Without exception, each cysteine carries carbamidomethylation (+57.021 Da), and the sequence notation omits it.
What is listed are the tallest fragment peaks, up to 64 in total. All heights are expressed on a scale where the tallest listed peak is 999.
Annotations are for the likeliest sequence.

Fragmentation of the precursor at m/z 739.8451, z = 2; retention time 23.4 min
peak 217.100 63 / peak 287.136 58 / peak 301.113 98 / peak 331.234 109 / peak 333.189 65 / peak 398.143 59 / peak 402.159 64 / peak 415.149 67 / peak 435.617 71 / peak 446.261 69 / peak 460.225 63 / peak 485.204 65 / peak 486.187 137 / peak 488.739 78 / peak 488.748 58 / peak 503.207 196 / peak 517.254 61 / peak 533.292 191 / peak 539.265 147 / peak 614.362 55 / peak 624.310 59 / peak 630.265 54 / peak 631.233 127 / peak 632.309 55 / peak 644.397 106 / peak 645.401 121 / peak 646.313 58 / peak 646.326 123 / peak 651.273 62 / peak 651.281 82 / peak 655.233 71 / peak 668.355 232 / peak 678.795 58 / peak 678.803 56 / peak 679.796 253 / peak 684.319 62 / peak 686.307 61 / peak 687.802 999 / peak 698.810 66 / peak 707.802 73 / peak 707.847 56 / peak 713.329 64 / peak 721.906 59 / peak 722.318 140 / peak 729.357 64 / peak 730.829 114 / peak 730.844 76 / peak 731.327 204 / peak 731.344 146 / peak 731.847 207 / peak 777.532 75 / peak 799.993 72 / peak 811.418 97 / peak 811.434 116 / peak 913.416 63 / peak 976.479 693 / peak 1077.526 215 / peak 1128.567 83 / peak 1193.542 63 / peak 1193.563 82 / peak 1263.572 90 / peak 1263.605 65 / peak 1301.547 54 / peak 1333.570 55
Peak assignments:
331.234 y3
446.261 y4
533.292 y5
976.479 y9
488.739 y9^2+
1077.526 y10
539.265 y10^2+
1263.605 y12
632.309 y12^2+
287.136 b3
402.159 b4
503.207 b5
485.204 b5-H2O
486.187 b5-NH3
707.847 p-CH4SO^2+
730.844 p-H2O^2+
731.327 p-NH3^2+
301.113 NAD internal
Shortlist:
1) TNADTPQM[Oxidation]ASDAIK (secure, 99%)
Mods: oxidation on M8 | Theoretical neutral mass: 1477.6719 Da | Matched intensity: 34% | Bonds covered: 7 of 13 | Taxon: Candidatus Lokiarchaeum | Neutral mass: 1477.676 Da | Order not fixed by the main ion series: T1-N2, P6-A9, A12-K14

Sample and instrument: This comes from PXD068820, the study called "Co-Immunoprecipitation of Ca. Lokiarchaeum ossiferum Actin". The sample was taken from Candidatus Lokiarchaeum ossiferum. Sample details: material: formaldehyde-crosslinked cell lysate; treatment: anti-Lokiactin antibody pull-down; extract: immunoprecipitation, on-bead digest. Cleavage enzyme: trypsin. Spectra were acquired on timsTOF HT.